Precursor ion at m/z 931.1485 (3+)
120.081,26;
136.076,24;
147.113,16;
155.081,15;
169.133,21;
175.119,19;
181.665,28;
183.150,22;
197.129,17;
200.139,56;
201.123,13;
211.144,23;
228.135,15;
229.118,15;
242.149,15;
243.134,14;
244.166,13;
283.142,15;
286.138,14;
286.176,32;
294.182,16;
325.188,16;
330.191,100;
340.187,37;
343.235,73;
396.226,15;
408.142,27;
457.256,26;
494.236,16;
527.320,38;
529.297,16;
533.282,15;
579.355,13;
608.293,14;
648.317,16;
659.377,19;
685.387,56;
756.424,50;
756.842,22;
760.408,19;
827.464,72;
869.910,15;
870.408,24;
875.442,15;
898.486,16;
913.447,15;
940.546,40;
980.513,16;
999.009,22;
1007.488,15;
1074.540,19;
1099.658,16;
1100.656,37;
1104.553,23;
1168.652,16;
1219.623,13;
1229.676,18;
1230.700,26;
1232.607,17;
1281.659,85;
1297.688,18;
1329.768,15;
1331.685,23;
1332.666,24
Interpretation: NLPAGHGLN[+0.9840]AQTGVYEDLLAAGVADPVK (highly likely); N[+0.9840]LPAGHGLNAQTGVYEDLLAAGVADPVK (less likely)
The doubt is over which residue is modified.
Monoisotopic mass: 2790.4188 Da; Mass error: +1.7 ppm; Explained intensity: 45%; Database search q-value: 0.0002; From protein: Chaperonin GroEL 2 (groEL2, P9WPE7); Protein positions: 468-495; Observed mass: 2790.424 Da; Order not fixed by the main ion series: N1-L2, G5-L8, A10-Q11, T12-G13, G22-V23, A24-D25, P26-V27
Marked peaks (first sequence):
m/z 136.076: immonium Y
m/z 147.113: y_1
m/z 200.139: a_2
m/z 228.135: b_2
m/z 286.138: internal GLN[+0.9840]
m/z 325.188: b_3
m/z 343.235: y_3
m/z 396.226: b_4
m/z 408.142: internal YED
m/z 527.320: y_11(2+)
m/z 529.297: y_5
m/z 533.282: internal PAGHGL
m/z 608.293: b_13-NH3(2+)
m/z 685.387: y_7
m/z 756.424: y_8
m/z 760.408: b_8
m/z 827.464: y_9
m/z 869.910: b_17(2+)
m/z 870.408: b_17(2+) isotope
m/z 875.442: b_9
m/z 940.546: y_10
m/z 1074.540: b_11
m/z 1168.652: y_12
m/z 1232.607: b_13
m/z 1297.688: y_13
m/z 1331.685: b_14

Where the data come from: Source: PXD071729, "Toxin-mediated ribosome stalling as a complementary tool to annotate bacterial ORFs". The origin of the sample is Mycobacterium tuberculosis H37Rv. Digestion: trypsin. Data were collected on Orbitrap Eclipse.